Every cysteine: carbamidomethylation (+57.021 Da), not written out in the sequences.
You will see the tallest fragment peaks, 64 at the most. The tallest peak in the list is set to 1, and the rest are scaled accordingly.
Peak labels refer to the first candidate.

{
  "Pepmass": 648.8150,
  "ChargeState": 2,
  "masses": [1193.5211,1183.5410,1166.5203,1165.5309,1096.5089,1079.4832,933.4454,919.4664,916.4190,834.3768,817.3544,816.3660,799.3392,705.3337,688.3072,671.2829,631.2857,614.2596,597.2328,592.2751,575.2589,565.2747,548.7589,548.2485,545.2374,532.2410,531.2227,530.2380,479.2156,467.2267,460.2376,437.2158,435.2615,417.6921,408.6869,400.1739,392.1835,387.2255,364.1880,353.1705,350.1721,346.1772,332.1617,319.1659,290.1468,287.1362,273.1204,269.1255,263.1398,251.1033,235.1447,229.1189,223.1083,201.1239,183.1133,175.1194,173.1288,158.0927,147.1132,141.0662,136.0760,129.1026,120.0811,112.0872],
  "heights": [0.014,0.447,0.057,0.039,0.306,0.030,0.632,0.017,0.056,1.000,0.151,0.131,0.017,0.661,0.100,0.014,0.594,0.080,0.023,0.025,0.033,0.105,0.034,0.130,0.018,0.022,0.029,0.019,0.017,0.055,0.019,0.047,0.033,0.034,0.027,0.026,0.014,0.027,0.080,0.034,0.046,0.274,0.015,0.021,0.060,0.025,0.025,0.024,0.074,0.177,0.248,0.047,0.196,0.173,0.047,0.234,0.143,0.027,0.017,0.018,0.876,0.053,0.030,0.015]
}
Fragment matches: y(1) +K (147.1132), y(6) (705.3337), y(6)^2+ (353.1705), y(8) +N(deam)I (933.4454), y(8)^2+ (467.2267), y(9) +Y (1096.5089), y(9)^2+ (548.7589), y(10) +S (1183.5410), b(2) +LS (201.1239), b(3) +Y (364.1880), b(4) +N(deam) (479.2156), y(1)-H2O (129.1026), y(5)-NH3^2+ (287.1362), y(6)-NH3 (688.3072), y(8)-NH3 (916.4190), y(9)-NH3 (1079.4832), y(10)-H2O (1165.5309), y(10)-NH3 (1166.5203), b(2)-H2O (183.1133), b(3)-H2O (346.1772), b(5)-NH3 (575.2589), a(2) (173.1288), int(SY-CO) (223.1083), int(N(deam)I) (229.1189), int(SY) (251.1033), int(YN(deam)I) (392.1835), Imm-Y (136.0760)
Possible peptides:
- LSYN(deam)IN(deam)LN(deam)NTK [0.75]
- LSYN(deam)IN(deam)LNN(deam)TK [0.10]

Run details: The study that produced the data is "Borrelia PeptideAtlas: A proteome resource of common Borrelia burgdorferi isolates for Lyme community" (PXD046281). Sample origin: Borreliella burgdorferi. Recorded for this sample: run type: fraction series; strain: B31-5A4; extract: total proteome, high pH reversed-phase fractionation; fraction: fraction 14.